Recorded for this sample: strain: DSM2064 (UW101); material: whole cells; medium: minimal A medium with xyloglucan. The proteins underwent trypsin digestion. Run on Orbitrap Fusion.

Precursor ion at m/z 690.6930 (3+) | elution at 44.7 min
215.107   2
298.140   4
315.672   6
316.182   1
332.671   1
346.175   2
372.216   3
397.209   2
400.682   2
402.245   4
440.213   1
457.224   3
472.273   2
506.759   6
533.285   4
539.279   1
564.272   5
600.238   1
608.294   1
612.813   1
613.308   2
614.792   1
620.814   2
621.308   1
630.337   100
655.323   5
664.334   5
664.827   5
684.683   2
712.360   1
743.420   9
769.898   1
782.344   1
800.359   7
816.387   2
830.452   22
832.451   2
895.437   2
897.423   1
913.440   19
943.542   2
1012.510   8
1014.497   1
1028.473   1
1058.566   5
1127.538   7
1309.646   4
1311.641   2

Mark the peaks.
y3 402.245; y4 533.285; y5 630.337; y5 2+ 315.672; y6 743.420; y6 2+ 372.216; y7 830.452; y8 943.542; y8 2+ 472.273; y9 1058.566; b5 539.279; b7 800.359; b8 913.440; b9 1012.510; b10 1127.538; y5-NH3 613.308; b7-H2O 782.344; b8-H2O 895.437; b12-H2O 1309.646; internal PDLN 440.213

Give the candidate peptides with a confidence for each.
VPDLNC(cam)TLVDLSLPMLNR
Match confidence: 98%

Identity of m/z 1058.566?
The ion y9 accounts for m/z 1058.566: the last 9 residues (DLSLPMLNR), charge 1+.

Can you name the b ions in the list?
b5, b7, b8, b9 and b10.

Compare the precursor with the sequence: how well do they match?
The error is -3.7 ppm relative to the theoretical m/z of 690.6956.